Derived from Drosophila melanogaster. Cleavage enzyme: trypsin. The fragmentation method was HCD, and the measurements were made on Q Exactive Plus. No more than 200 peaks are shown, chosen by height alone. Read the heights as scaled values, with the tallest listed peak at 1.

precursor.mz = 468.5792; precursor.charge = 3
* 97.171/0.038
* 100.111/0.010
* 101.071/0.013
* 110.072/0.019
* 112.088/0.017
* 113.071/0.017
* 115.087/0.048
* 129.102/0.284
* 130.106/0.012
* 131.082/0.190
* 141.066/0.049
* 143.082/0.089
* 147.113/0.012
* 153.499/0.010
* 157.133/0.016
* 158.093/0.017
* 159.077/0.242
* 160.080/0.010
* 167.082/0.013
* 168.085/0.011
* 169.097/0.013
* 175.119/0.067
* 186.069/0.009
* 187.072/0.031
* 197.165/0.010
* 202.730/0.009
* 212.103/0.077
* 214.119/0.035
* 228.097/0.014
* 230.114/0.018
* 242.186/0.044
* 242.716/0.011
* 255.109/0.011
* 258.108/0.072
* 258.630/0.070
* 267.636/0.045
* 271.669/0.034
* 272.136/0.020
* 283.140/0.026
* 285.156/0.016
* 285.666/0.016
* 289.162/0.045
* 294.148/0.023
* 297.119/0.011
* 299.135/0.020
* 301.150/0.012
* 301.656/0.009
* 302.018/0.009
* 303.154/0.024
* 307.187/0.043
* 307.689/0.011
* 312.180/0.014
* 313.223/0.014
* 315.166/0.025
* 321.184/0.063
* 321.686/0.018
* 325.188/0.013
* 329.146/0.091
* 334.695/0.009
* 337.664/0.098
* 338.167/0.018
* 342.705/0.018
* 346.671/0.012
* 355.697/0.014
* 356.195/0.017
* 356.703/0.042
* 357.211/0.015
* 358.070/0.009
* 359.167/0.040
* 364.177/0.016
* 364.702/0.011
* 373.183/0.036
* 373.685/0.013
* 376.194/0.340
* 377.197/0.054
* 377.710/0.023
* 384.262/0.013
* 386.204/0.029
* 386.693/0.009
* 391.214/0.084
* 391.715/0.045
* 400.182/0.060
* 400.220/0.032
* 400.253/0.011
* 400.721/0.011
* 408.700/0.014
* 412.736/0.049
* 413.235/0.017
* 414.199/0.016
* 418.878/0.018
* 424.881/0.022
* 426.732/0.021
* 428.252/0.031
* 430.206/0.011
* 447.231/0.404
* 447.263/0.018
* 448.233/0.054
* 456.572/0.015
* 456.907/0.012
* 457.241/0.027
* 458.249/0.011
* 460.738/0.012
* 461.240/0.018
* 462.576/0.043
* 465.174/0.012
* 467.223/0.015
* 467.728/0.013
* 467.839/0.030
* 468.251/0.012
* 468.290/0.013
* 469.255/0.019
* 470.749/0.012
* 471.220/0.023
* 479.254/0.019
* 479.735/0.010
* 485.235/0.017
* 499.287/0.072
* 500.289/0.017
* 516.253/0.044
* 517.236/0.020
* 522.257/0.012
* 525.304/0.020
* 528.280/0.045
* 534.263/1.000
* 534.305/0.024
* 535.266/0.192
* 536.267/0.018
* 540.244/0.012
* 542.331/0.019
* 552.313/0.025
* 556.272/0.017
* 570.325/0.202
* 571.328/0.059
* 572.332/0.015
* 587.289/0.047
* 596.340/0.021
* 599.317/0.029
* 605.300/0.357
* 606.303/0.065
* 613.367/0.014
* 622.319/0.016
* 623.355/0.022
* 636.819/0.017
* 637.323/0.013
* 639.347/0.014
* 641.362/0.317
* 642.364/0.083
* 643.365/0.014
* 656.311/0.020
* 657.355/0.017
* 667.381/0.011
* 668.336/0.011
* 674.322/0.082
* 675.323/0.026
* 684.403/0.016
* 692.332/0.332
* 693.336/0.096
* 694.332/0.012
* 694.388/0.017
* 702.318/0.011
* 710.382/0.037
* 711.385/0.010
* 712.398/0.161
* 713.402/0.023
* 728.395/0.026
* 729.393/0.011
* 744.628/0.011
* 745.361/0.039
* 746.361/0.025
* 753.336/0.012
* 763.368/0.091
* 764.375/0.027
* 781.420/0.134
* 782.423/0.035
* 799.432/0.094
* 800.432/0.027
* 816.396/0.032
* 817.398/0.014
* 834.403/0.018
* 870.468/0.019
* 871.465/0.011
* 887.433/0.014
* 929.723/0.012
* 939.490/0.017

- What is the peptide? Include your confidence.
  LKDAAAAASASASNR (fairly high) or KLDAAAAASASASNR (very low)

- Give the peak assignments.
  m/z 534.26: y_5
m/z 447.23: y_4
m/z 605.30: y_6
m/z 376.19: y_3
m/z 692.33: y_7
m/z 641.36: b_7
m/z 159.08: AS internal
m/z 570.33: b_6
m/z 535.27: y_5 13C
m/z 131.08: AS-CO internal
m/z 712.40: b_8
m/z 781.42: b_9-H2O
m/z 337.66: y_7-H2O^2+
m/z 693.34: y_7 13C
m/z 799.43: b_9
m/z 763.37: y_8
m/z 329.15: DAAA internal
m/z 143.08: AA internal
m/z 391.21: b_9-H2O^2+
m/z 642.36: b_7 13C
m/z 674.32: y_7-H2O
m/z 212.10: AAS-H2O internal
m/z 258.11: DAA internal
m/z 499.29: b_5
m/z 258.63: y_5-H2O^2+
m/z 175.12: y_1
m/z 606.30: y_6 13C
m/z 321.18: b_7^2+
m/z 571.33: b_6 13C
m/z 448.23: y_4 13C
m/z 377.20: y_3 13C
m/z 141.07: AS-H2O internal
m/z 115.09: AA-CO internal
m/z 587.29: y_6-H2O
m/z 267.64: y_5^2+
m/z 391.72: b_9-H2O^2+ 13C
m/z 289.16: y_2
m/z 516.25: y_5-H2O
m/z 242.19: b_2
m/z 462.58: parent-H2O^3+
m/z 356.70: b_8^2+
m/z 359.17: y_3-NH3
m/z 745.36: y_8-H2O
m/z 373.18: y_8-H2O^2+
m/z 214.12: AAA internal
m/z 782.42: b_9-H2O 13C
m/z 400.22: b_9^2+
m/z 816.40: y_9-H2O
m/z 428.25: b_4
m/z 187.07: DA internal
m/z 386.20: KDAA internal
m/z 764.38: y_8 13C
m/z 800.43: b_9 13C
m/z 675.32: y_7-H2O 13C
m/z 746.36: y_8-H2O 13C
m/z 315.17: KDA internal
m/z 552.31: b_6-H2O
m/z 303.15: y_6^2+
m/z 294.15: y_6-H2O^2+
m/z 713.40: b_8 13C
m/z 623.36: b_7-H2O
m/z 426.73: b_10-H2O^2+
m/z 272.14: y_2-NH3
m/z 517.24: y_5-NH3
m/z 870.47: b_10
m/z 479.25: b_11^2+
m/z 542.33: a_6
m/z 321.69: b_7^2+ 13C
m/z 536.27: y_5 13C2
m/z 834.40: y_9
m/z 230.11: AAS internal
m/z 338.17: y_7-H2O^2+ 13C
m/z 158.09: y_1-NH3
m/z 112.09: immonium R-NH3
m/z 500.29: b_5 13C
m/z 939.49: b_11-H2O
m/z 636.82: y_14-H2O^2+
m/z 694.39: b_8-H2O
m/z 684.40: a_8
m/z 285.16: AAAA internal
m/z 285.67: b_6^2+
m/z 357.21: b_3
m/z 572.33: b_6 13C2
m/z 643.37: b_7 13C2
m/z 312.18: b_7-H2O^2+
m/z 887.43: y_10-H2O
m/z 408.70: y_9-H2O^2+
m/z 613.37: a_7
m/z 817.40: y_9-H2O 13C
m/z 637.32: y_14-H2O^2+ 13C
m/z 373.69: y_8-H2O^2+ 13C
m/z 346.67: y_7^2+
m/z 301.15: AAAS internal
m/z 871.47: b_10 13C
m/z 430.21: y_4-NH3
m/z 400.72: b_9^2+ 13C
m/z 400.25: a_4
m/z 479.74: y_11-H2O^2+
m/z 160.08: AS internal 13C

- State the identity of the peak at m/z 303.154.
  m/z: 303.154 | Ion: y_6^2+ | Description: the last 6 residues (ASASNR), charge 2+

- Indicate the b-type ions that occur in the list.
  b2, b3, b4, b5, b6, b7, b8, b9, b10 and b11.

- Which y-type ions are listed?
  y1, y2, y3, y4, y5, y6, y7, y8 and y9.